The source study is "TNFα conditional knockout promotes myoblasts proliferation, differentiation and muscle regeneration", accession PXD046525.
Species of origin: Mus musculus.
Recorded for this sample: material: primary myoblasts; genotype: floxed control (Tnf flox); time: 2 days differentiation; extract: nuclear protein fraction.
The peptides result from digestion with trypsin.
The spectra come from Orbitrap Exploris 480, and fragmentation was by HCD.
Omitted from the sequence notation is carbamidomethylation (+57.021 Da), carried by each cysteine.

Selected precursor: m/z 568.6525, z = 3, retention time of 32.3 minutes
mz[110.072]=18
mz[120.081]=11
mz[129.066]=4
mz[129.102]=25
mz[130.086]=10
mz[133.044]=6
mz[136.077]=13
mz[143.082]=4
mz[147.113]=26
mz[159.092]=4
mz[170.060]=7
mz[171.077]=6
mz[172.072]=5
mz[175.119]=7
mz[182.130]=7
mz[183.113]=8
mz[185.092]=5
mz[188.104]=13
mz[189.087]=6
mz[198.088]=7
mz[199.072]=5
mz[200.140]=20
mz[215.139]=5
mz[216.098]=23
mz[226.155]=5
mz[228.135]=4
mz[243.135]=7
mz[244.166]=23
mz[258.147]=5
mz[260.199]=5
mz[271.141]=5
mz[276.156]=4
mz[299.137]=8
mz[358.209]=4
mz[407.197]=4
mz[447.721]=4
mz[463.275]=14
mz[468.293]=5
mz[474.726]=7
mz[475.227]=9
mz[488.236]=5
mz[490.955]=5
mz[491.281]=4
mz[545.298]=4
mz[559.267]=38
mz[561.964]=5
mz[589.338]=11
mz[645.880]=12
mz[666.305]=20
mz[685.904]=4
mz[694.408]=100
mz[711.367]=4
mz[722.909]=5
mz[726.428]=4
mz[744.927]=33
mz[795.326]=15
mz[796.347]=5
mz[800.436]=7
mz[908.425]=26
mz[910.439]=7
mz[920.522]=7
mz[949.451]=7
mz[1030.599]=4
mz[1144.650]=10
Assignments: y1+ (147.113) | y2+ (244.166) | y3+ (358.209) | y9+ (920.522) | y11++ (589.338) | y12++ (645.880) | y13++ (694.408) | y13+++ (463.275) | y14++ (744.927) | b2+ (216.098) | y1-H2O+ (129.102) | y1-NH3+ (130.086) | y2-H2O+ (226.155) | b2-H2O+ (198.088) | b2-NH3+ (199.072) | b3-H2O+ (299.137) | a2+ (188.104) | int LT (215.139) | int PLTR (468.293)
Likeliest peptide: NTTPLTRPPPGLTNPK
Probability: 99%
Modified residues: none
Molecular formula: C75H126N22O23
Calculated monoisotopic mass: 1702.9366 Da
Precursor mass error: -0.6 ppm
Intensity explained: 48%
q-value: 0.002
From protein: Trinucleotide repeat-containing gene 6B protein (Tnrc6b, Q8BKI2)
Location: 1571-1586
Precursor neutral mass: 1702.936 Da
Residues the ladder does not order: N1-T2, T6-R7, P8-T13